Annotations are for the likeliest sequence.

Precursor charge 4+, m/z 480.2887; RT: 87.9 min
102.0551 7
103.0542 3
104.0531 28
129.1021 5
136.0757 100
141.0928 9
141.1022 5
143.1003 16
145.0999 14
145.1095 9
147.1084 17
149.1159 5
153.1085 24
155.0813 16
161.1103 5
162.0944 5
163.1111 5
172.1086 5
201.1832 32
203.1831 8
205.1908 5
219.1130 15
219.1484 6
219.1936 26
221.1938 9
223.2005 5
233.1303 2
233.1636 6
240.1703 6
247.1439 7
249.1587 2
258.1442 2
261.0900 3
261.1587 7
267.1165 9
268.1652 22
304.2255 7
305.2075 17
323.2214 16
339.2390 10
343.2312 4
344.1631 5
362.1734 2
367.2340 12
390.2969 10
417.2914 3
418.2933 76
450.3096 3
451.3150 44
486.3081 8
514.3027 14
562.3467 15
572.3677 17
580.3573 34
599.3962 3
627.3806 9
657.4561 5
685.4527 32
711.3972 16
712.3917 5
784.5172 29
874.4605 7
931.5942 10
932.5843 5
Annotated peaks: 451.3150: y1, 580.3573: y2, 711.3972: y3, 874.4605: y4, 418.2933: b1, 572.3677: b3, 685.4527: b4, 784.5172: b5, 931.5942: b6, 562.3467: y2-H2O, 390.2969: a1, 657.4561: a4, 155.0813: int. PG, 219.1484: int. VF-CO, 233.1636: int. FL-CO, 247.1439: int. VF, 261.0900: int. ME, 261.1587: int. FL, 268.1652: int. PGL, 367.2340: int. PGLV, 514.3027: int. PGLVF, 627.3806: int. PGLVFL, 102.0551: imm E, 104.0531: imm M, 136.0757: imm Y
Peptide candidates:
- [iTRAQ8plex]-LPGLVFLYMEK[iTRAQ8plex], 99%
Modified residues: an iTRAQ 8-plex tag on the N-terminus and an iTRAQ 8-plex tag on K11
Chemical formula: C78[13C]14H148N18[15N]2O21S
Precursor mass error: -0.1 ppm
Intensity explained: 61%
From protein: Prolargin (PRELP, P51888)
Residues: 149-159
Precursor neutral mass: 1917.126 Da
Residues the ladder does not order: P2-G3

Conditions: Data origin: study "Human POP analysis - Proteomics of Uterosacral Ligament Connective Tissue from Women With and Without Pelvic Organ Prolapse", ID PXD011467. The sample under study is from Homo sapiens. Sample conditions: material: uterosacral ligament connective tissue. Protease: trypsin. The data come from Q Exactive.